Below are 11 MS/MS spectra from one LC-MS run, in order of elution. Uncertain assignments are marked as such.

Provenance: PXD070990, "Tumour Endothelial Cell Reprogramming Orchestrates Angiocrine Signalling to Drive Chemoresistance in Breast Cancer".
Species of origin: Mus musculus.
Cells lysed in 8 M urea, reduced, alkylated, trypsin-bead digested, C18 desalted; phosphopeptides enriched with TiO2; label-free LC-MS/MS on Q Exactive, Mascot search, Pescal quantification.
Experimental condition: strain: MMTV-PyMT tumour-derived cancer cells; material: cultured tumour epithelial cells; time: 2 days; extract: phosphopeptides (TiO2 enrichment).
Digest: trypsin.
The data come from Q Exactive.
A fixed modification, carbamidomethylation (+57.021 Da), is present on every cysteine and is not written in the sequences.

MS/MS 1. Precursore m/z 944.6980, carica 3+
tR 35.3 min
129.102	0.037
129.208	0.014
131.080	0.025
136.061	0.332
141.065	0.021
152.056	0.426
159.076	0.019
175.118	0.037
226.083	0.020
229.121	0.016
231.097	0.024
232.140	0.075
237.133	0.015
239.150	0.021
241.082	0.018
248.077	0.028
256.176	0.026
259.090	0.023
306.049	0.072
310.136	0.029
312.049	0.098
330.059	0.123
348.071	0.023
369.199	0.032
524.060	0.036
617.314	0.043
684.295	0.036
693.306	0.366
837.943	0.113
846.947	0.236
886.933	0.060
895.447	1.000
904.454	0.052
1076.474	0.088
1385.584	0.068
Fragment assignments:
- y12^2+, 693.306
- y9, 1076.474
- y2, 232.140
- y5, 617.314
- y1, 175.118
- y12-18^2+, 684.295
- y3, 369.199
- a2, 131.080
- b2-18, 141.065
- b2, 159.076
Rank 1: GTSDSSSGNVSEGDS[Phospho]PPDSQEDTFHGR 0.30; or GTS[Phospho]DSSSGNVSEGDSPPDSQEDTFHGR 0.15; or GTSDS[Phospho]SSGNVSEGDSPPDSQEDTFHGR 0.15; or GTSDSS[Phospho]SGNVSEGDSPPDSQEDTFHGR 0.10
The peaks do not settle the modification site.

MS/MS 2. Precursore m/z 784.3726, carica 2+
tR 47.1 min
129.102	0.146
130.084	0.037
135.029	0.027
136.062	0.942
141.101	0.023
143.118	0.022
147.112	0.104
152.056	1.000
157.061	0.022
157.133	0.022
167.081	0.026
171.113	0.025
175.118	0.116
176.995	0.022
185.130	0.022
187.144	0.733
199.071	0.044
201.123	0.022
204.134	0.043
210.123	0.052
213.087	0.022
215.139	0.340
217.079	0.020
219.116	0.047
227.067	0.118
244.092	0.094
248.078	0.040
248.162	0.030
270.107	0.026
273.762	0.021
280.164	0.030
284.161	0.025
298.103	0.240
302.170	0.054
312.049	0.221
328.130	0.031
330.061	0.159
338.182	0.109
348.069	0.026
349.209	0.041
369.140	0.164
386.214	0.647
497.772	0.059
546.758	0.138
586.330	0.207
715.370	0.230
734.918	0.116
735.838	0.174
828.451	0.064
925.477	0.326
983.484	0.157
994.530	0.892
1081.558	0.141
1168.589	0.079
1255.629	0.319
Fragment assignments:
- y10-98, 994.530
- a2, 187.144
- y4, 386.214
- b2, 215.139
- y13-98, 1255.629
- y7, 715.370
- y6, 586.330
- y11-98, 1081.558
- y10^2+, 546.758
- y1, 175.118
- y12-98, 1168.589
- y8, 828.451
- y10-98^2+, 497.772
- b3, 302.170
- ES-18 internal, 199.071
- b3-18, 284.161
- IS internal, 201.123
- ES internal, 217.079
Rank 1: TISSSPS[Phospho]IESLPGGR 0.99
Chemical formula: C62H107N18O27P
Calculated mass: 1566.7291 Da
Bonds covered: 8 of 14
Protein match: TBC1 domain family member 5 (Tbc1d5, Q80XQ2)
Protein's organism: Mus musculus
Order not fixed by the main ion series: T1-I2, P6-S7, S10-L11, P12-G14

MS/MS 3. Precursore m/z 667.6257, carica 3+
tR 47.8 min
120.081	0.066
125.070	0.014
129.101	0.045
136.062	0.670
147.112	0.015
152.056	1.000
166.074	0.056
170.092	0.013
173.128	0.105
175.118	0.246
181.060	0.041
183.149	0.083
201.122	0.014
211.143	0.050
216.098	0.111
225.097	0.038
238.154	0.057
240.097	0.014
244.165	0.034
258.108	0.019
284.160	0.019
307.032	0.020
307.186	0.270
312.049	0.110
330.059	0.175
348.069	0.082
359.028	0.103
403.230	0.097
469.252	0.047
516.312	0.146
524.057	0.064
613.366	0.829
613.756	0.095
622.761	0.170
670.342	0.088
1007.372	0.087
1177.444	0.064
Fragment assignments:
- y5, 613.366
- y5^2+, 307.186
- y1, 175.118
- y4, 516.312
- b2, 216.098
- y3, 403.230
- b9, 1007.372
- b11-98, 1177.444
Rank 1: SQSSHSYDDS[Phospho]TLPLIDR 0.60; or SQSSHSYDDST[Phospho]LPLIDR 0.15
The peaks do not settle the modification site.

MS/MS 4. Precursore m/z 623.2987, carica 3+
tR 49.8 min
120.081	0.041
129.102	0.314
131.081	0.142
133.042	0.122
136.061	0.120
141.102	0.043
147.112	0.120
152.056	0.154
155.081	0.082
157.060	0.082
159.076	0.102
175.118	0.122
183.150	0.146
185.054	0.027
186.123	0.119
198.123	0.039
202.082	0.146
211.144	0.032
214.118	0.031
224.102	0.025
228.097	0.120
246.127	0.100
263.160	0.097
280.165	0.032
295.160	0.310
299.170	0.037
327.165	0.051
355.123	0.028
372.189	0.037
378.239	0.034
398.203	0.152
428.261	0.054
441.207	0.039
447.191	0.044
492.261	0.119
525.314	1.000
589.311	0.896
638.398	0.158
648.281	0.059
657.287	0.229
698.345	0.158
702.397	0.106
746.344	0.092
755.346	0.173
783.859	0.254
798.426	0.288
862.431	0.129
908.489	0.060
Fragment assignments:
- y5-64, 525.314
- y5, 589.311
- y5^2+, 295.160
- y7-64, 798.426
- y6-64, 638.398
- b7-98, 698.345
- b8-98^2+, 398.203
- a2, 131.081
- y7, 862.431
- immonium C(cam), 133.042
- y1, 175.118
- b3-98, 228.097
- y4, 492.261
- y6, 702.397
- b2, 159.076
- y5-64^2+, 263.160
- b9-98, 908.489
- y4-64, 428.261
- b4-98, 327.165
- b8^2+, 447.191
- b5-98, 441.207
- NKE internal, 372.189
Rank 1: SAS[Phospho]VNKEPICLPGIM[Oxidation]R 0.90; or S[Phospho]ASVNKEPICLPGIM[Oxidation]R 0.05
The peaks do not settle the modification site.
Chemical formula: C75H131N22O27PS2
Calculated mass: 1866.8733 Da
Bonds covered: 7 of 15
Protein match: LIM domain only 7 (Lmo7, A0AAQ4VMW3)
Protein's organism: Mus musculus
Order not fixed by the main ion series: S1-A2, S3-P8, G13-M15

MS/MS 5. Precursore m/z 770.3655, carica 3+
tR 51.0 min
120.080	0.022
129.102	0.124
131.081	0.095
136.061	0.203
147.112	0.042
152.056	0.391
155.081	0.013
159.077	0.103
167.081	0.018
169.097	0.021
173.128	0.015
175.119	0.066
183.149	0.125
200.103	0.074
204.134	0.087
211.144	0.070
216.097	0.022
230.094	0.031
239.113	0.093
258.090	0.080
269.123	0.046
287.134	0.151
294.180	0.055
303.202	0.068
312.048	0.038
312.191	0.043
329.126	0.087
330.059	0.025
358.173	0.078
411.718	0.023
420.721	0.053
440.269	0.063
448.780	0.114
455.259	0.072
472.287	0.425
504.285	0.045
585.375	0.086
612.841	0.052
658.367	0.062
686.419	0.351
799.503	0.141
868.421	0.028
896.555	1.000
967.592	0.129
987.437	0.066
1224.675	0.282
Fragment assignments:
- y8, 896.555
- y4, 472.287
- y6, 686.419
- y11, 1224.675
- b3, 287.134
- y7, 799.503
- y9, 967.592
- PL-28 internal, 183.149
- y8^2+, 448.780
- b2, 159.077
- a2, 131.081
- PCA internal, 329.126
- y5, 585.375
- PC internal, 258.090
- b4, 358.173
- AQ internal, 200.103
- y4-17, 455.259
- PL internal, 211.144
- y1, 175.119
- b10-98, 987.437
- y8-17^2+, 440.269
- PLT-18 internal, 294.180
- y11^2+, 612.841
- b3-18, 269.123
- PLT internal, 312.191
- PC-28 internal, 230.094
- AP internal, 169.097
Rank 1: SAQASS[Phospho]SEKEPCAPLTIPSIR 0.40; or SAQAS[Phospho]SSEKEPCAPLTIPSIR 0.30; or SAQASSS[Phospho]EKEPCAPLTIPSIR 0.30
The peaks do not settle the modification site.
Protein match: Protein ITPRID2 (Itprid2, Q922B9)
Protein's organism: Mus musculus

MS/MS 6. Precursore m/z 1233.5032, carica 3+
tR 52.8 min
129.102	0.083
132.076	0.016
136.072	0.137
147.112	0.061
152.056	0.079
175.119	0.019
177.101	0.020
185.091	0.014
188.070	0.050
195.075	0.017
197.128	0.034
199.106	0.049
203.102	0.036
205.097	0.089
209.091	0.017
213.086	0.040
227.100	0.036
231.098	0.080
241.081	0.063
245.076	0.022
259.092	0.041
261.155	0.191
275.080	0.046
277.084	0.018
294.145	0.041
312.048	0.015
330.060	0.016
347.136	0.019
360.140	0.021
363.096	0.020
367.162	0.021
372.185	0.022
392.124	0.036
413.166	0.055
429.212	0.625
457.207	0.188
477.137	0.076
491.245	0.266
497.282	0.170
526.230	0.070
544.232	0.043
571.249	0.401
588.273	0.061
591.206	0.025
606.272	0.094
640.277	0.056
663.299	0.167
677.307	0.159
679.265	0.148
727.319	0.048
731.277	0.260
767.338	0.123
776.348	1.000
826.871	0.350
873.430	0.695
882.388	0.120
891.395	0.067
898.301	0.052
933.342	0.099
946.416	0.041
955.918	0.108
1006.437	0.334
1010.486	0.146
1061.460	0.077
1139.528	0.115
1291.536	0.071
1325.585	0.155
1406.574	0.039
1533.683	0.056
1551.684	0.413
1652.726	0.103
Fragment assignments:
- y14^2+, 776.348
- y8, 873.430
- y14, 1551.684
- b5-98, 571.249
- y15^2+, 826.871
- y18^2+, 1006.437
- y4, 491.245
- b6-98, 731.277
- y2, 261.155
- b4-98, 457.207
- y12^2+, 663.299
- y6, 677.307
- y12, 1325.585
- PEGEEH internal, 679.265
- y9, 1010.486
- y14-18^2+, 767.338
- y16-18^2+, 882.388
- y10, 1139.528
- y17^2+, 955.918
- y15, 1652.726
- b8-98, 933.342
- y5, 606.272
- y1-18, 129.102
- TE internal, 231.098
- NCSD internal, 477.137
- y16^2+, 891.395
- EE-18 internal, 241.081
- y1, 147.112
- y14-18, 1533.683
- PEGE internal, 413.166
- TP internal, 199.106
- NC internal, 275.080
- b3-98, 294.145
- EE internal, 259.092
- TE-18 internal, 213.086
- TE-28 internal, 203.102
- PE internal, 227.100
- b3, 392.124
- a2, 197.128
- y3-18, 372.185
- TEE internal, 360.140
- CSD internal, 363.096
- PE-18 internal, 209.091
Rank 1: [Gln->pyro-Glu]-QIS[Phospho]YNCSDLDQSNVTEETPEGEEHPVADTENK 0.98
Chemical formula: C148H225N40O67PS
Calculated mass: 3697.4887 Da
Bonds covered: 15 of 31
Protein match: SERPINE1 mRNA-binding protein 1 (Serbp1, Q9CY58)
Protein's organism: Mus musculus
Order not fixed by the main ion series: Q1-S3, Y4-V14, P19-E20, G21-E22, P25-V26, T29-E30

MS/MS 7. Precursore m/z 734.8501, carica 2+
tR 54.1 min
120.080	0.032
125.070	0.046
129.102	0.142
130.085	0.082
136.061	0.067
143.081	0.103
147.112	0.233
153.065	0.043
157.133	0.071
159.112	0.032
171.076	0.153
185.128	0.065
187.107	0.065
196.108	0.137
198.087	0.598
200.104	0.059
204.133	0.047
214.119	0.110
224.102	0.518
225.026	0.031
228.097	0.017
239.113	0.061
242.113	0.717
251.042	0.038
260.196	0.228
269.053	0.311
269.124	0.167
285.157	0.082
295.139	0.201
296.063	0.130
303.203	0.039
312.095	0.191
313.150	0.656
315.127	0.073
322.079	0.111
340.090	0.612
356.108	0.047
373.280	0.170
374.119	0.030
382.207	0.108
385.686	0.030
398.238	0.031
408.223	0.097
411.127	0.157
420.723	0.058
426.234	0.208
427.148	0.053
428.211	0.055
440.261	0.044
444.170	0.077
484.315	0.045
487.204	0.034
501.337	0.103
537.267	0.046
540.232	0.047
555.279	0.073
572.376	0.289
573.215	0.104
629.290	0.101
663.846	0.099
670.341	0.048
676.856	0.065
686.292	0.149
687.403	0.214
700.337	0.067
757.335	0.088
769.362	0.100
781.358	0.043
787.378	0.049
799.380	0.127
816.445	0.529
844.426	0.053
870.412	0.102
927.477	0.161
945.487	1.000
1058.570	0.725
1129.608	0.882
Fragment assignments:
- y8, 945.487
- y10, 1129.608
- y9, 1058.570
- b3-98, 242.113
- b4-98, 313.150
- b3, 340.090
- y7, 816.445
- b2, 269.053
- y5, 572.376
- y1, 147.112
- y2, 260.196
- y6, 687.403
- b5-98, 426.234
- a3, 312.095
- y3, 373.280
- y8-18, 927.477
- b4, 411.127
- b2-98, 171.076
- y1-18, 129.102
- b3-18, 322.079
- y4, 501.337
- AA internal, 143.081
- y1-17, 130.085
- EDAQ internal, 444.170
- DAQ internal, 315.127
- b6-98, 555.279
- AL-28 internal, 157.133
- AL internal, 185.128
- AQ internal, 200.104
- DAQI internal, 428.211
- EED-18 internal, 356.108
- y4-17, 484.315
- b2-18, 251.042
- LEED internal, 487.204
- EED internal, 374.119
Rank 1: S[Phospho]TAALEEDAQILK 0.65; or ST[Phospho]AALEEDAQILK 0.35
The peaks do not settle the modification site.

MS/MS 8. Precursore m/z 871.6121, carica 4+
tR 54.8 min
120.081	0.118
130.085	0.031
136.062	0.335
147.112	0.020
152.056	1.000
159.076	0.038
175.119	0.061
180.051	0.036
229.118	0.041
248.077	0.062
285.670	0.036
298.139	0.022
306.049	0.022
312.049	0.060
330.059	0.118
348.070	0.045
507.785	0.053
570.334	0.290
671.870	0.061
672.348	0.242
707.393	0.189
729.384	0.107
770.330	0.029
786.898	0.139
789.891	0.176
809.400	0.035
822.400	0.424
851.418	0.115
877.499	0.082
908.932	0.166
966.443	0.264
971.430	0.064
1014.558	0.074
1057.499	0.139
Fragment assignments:
- y5, 570.334
- y17^2+, 966.443
- y6, 707.393
- y16^2+, 908.932
- y14^2+, 786.898
- y19-98^2+, 1057.499
- immonium F, 120.081
- y15^2+, 851.418
- y13^2+, 729.384
- y8, 877.499
- y9, 1014.558
- y1, 175.119
- y12^2+, 671.870
- y9^2+, 507.785
- LD internal, 229.118
- b2, 159.076
- y5^2+, 285.670
Rank 1: GTFS[Phospho]DQELDAQS[Phospho]LDDEDDSLQHAVHPALNR 0.80; or GT[Phospho]FSDQELDAQS[Phospho]LDDEDDSLQHAVHPALNR 0.05
The peaks do not settle the modification site.
Protein match: SLAIN motif-containing protein 2 (Slain2, Q8CI08)
Protein's organism: Mus musculus

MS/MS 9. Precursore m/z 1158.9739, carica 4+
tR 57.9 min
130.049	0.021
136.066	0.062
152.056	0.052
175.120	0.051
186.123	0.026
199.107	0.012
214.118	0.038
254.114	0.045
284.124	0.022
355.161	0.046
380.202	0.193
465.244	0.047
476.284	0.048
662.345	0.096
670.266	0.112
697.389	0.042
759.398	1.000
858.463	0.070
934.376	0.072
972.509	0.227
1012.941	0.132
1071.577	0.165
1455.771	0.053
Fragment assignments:
- y7, 759.398
- y9, 972.509
- y7^2+, 380.202
- y10, 1071.577
- PEQEGE internal, 670.266
- y6, 662.345
- b8-98, 934.376
- y8, 858.463
- y14, 1455.771
- y1, 175.120
- y4, 476.284
- PEQ internal, 355.161
- VN internal, 214.118
- y3-18^2+, 186.123
- GEP internal, 284.124
Rank 1: GEKDET[Phospho]EYEYSGS[Phospho]EEEEEEVPEQEGEPSSIVNVPGESTLR 0.15; or GEKDET[Phospho]EYEYS[Phospho]GSEEEEEEVPEQEGEPSSIVNVPGESTLR 0.15; or GEKDETEYEYS[Phospho]GS[Phospho]EEEEEEVPEQEGEPSSIVNVPGESTLR 0.05; or GEKDET[Phospho]EYEY[Phospho]SGSEEEEEEVPEQEGEPSSIVNVPGESTLR 0.05
The peaks do not settle the modification site.

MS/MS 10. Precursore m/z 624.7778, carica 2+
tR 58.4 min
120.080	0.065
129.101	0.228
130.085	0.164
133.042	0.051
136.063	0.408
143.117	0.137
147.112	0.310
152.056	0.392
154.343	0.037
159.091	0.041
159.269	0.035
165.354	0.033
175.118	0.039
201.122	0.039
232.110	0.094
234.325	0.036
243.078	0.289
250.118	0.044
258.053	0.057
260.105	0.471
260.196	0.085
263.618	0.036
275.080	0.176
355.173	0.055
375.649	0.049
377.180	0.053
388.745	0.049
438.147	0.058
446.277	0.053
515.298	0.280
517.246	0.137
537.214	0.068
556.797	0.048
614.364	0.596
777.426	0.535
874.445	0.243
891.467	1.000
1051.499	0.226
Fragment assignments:
- y7-98, 891.467
- y5-98, 614.364
- y6-98, 777.426
- b2, 260.105
- y1, 147.112
- y4-98, 515.298
- y1-18, 129.101
- y8-98, 1051.499
- CN internal, 275.080
- y1-17, 130.085
- a2, 232.110
- y2, 260.196
- b4, 537.214
- y3, 446.277
- NYV internal, 377.180
- immonium C(cam), 133.042
- immonium W, 159.091
Rank 1: VCNYVS[Phospho]WIK 0.99
Chemical formula: C54H82N13O17PS
Calculated mass: 1247.5410 Da
Bonds covered: 5 of 8
Protein match: Serine protease 1 (PRSS1, P00760)
Protein's organism: Bos taurus
Order not fixed by the main ion series: V1-C2, N3-Y4, V5-S6

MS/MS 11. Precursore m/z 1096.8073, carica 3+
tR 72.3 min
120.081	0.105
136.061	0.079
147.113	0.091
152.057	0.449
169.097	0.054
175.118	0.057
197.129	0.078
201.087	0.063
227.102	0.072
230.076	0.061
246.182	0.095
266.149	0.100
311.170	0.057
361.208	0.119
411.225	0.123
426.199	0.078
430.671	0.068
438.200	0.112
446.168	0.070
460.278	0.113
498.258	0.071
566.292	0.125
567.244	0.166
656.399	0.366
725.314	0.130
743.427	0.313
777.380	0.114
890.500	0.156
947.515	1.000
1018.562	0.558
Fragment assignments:
- y9, 947.515
- y10, 1018.562
- y6, 656.399
- y7, 743.427
- PPAGDE internal, 567.244
- y8, 890.500
- b8, 725.314
- EPLA internal, 411.225
- y3, 361.208
- y4, 460.278
- PPAGD internal, 438.200
- immonium F, 120.081
- APP internal, 266.149
- y2, 246.182
- y1, 147.113
- PV internal, 197.129
- EP internal, 227.102
- AE internal, 201.087
- AP internal, 169.097
Rank 1: SAPPAGDEPLAETES[Phospho]ES[Phospho]EAELAGFSPVVDVK 0.45; or SAPPAGDEPLAET[Phospho]ESES[Phospho]EAELAGFSPVVDVK 0.20; or SAPPAGDEPLAET[Phospho]ES[Phospho]ESEAELAGFSPVVDVK 0.15
The peaks do not settle the modification site.
Protein match: Reticulophagy regulator 2 (Retreg2, Q6NS82)
Protein's organism: Mus musculus